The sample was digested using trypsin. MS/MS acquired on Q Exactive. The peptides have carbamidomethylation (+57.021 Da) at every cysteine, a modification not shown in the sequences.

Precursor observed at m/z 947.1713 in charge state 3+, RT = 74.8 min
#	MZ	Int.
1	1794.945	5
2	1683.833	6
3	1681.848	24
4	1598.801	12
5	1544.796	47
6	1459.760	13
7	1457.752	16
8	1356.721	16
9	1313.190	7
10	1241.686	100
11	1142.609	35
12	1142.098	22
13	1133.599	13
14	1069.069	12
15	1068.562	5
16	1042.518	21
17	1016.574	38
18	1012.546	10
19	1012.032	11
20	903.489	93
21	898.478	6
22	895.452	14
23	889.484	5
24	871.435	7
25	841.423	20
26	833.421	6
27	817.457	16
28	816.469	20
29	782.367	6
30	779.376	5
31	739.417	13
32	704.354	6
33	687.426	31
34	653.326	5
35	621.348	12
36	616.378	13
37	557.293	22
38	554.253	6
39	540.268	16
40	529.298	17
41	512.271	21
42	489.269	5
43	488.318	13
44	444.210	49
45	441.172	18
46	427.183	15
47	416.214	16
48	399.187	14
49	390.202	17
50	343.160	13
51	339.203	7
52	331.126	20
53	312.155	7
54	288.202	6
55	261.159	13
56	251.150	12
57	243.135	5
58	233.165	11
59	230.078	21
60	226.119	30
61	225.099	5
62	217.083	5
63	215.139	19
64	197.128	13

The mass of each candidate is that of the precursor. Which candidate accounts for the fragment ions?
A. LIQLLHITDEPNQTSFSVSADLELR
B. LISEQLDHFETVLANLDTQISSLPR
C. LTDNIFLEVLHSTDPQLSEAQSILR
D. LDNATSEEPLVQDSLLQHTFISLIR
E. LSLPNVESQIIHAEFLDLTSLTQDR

C. Matched b and y ion counts: 1 for A, 0 for B, 25 for C, 3 for D and 0 for E.

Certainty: very strong, 99%
Interpreted peaks: {"b2-18": 197.128, "b2": 215.139, "int. TD": 217.083, "int. HS": 225.099, "int. PQ": 226.119, "int. DN": 230.078, "int. IF-28": 233.165, "int. LE": 243.135, "int. LH": 251.150, "int. IF": 261.159, "y2": 288.202, "b3-18": 312.155, "int. TDN": 331.126, "int. PQL": 339.203, "int. DNI": 343.160, "int. FLE": 390.202, "a4": 416.214, "b4-17": 427.183, "int. HSTD": 441.172, "b4": 444.210, "y4": 488.318, "int. FLEV": 489.269, "a5": 529.298, "b5-17": 540.268, "b5": 557.293, "y5": 616.378, "y11^2": 621.348, "y6": 687.426, "b6": 704.354, "y7": 816.469, "b7": 817.457, "y15^2": 841.423, "y8": 903.489, "y18^2": 1012.032, "y9": 1016.574, "y19^2": 1068.562, "y19^2 isotope": 1069.069, "y20-17^2": 1133.599, "y20^2": 1142.098, "y20^2 isotope": 1142.609, "y11": 1241.686, "y23^2": 1313.190, "y12": 1356.721, "y13": 1457.752, "y14": 1544.796, "b14": 1598.801, "y15": 1681.848, "y16": 1794.945}